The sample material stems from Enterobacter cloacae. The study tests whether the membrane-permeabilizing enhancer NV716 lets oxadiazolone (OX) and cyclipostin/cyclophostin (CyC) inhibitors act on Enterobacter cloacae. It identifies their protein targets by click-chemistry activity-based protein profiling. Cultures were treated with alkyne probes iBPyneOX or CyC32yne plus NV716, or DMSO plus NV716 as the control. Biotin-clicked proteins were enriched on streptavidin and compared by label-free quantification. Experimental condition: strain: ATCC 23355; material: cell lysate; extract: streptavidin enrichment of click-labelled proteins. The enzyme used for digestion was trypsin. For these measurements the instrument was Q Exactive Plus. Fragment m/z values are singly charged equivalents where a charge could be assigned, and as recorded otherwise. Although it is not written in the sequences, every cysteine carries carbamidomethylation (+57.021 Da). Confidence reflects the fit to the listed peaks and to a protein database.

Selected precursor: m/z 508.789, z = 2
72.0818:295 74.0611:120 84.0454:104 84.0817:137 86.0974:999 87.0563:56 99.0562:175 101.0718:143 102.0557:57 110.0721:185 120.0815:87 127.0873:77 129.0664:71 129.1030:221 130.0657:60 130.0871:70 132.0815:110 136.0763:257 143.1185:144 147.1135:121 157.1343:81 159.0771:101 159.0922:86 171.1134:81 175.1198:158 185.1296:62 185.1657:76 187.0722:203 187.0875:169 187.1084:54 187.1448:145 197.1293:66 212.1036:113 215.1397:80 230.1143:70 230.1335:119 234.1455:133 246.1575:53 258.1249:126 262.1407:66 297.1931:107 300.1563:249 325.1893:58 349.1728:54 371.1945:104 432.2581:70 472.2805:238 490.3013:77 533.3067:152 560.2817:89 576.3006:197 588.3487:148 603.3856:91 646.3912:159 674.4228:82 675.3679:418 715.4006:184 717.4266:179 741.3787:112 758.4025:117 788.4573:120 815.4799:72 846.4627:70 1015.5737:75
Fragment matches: 147.1135: y1 | 432.2581: y4 | 533.3067: y5 | 646.3912: y6 | 717.4266: y7 | 187.0722: b2 | 300.1563: b3 | 371.1945: b4 | 129.1030: y1-H2O | 130.0871: y1-NH3 | 187.1084: y2-NH3 | 159.0771: a2 | 74.0611: immonium T | 84.0817: immonium K-NH3 | 86.0974: immonium L/I
Suggested sequence: DALAITGK[Carbamyl]GK - 0.90
Modified residues: carbamylation on K8 | Calculated monoisotopic mass: 1015.5662 Da | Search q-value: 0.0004 | Neutral mass: 1015.563 Da | Stretches of unproven order: D1-A2, G7-G9